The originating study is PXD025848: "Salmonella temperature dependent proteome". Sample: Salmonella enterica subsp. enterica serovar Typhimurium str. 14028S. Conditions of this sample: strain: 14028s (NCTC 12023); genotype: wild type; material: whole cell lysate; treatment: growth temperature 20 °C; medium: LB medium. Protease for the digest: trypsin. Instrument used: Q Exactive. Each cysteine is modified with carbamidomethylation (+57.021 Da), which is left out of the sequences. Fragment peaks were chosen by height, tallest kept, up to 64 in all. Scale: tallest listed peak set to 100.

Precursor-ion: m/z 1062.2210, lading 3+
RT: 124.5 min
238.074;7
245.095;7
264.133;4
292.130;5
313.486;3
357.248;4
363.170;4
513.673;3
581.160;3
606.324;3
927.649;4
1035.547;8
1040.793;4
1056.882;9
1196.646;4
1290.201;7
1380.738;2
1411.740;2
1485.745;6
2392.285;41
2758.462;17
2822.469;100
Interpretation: QYAPM(ox)SVAQQSLVLFAAERGYLADVELAK
Assignment confidence: 60%
Also possible: n/a
Neutral mass: 3183.641 Da
Assigned peaks:
238.074;7 <?>
245.095;7 <internal PM(ox)>
264.133;4 <a2>
292.130;5 <b2>
313.486;3 <?>
357.248;4 <?>
363.170;4 <b3>
513.673;3 <?>
581.160;3 <?>
606.324;3 <?>
927.649;4 <?>
1035.547;8 <?>
1040.793;4 <?>
1056.882;9 <?>
1196.646;4 <y22 2+>
1290.201;7 <?>
1380.738;2 <?>
1411.740;2 <y26 2+>
1485.745;6 <?>
2392.285;41 <y22>
2758.462;17 <y26-CH4SO>
2822.469;100 <y26>